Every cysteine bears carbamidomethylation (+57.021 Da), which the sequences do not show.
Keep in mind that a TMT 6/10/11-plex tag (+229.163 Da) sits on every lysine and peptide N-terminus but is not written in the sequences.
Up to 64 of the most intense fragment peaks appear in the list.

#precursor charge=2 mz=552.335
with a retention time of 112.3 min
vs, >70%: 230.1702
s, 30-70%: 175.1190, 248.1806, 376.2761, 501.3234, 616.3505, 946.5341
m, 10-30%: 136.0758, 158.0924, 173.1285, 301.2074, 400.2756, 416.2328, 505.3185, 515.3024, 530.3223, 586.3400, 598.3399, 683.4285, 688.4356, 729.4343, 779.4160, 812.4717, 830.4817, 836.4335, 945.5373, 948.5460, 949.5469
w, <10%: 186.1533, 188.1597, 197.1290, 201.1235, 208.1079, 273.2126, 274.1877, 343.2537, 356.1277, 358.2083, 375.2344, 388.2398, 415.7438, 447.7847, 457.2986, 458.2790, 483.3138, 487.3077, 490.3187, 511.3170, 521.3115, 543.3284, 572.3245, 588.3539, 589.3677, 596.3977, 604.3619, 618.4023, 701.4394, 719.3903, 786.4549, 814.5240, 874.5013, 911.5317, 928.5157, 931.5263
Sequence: GEVTLLSR
Match probability: 95%
PTMs: only the fixed ones; Formula: C45[13C]4H87N12[15N]O15; Monoisotopic mass: 1102.6549 Da; Matched intensity: 39%; Bonds covered: 5 of 7; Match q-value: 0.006; Protein match: eIF-2-alpha kinase GCN2 (EIF2AK4, Q9P2K8); Position in protein: 635-642; Protein's organism: Homo sapiens; Order taken from the database: G1-E2, L6-S7
Ion assignments: 175.12 [y1], 375.23 [y3], 589.37 [y5], 688.44 [y6], 416.23 [b2], 515.30 [b3], 616.35 [b4], 729.43 [b5], 158.09 [y1-NH3], 358.21 [y3-NH3], 598.34 [b4-H2O], 911.53 [b7-H2O], 388.24 [a2], 487.31 [a3], 588.35 [a4], 701.44 [a5], 543.33 [precursor-H2O^2+], 230.17 [cleaved tag]

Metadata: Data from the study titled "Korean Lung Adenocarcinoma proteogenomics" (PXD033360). The sample comes from Homo sapiens. Peptides were generated by digestion with trypsin. The peptide ions were fragmented by HCD; the mass spectrometer was Q Exactive.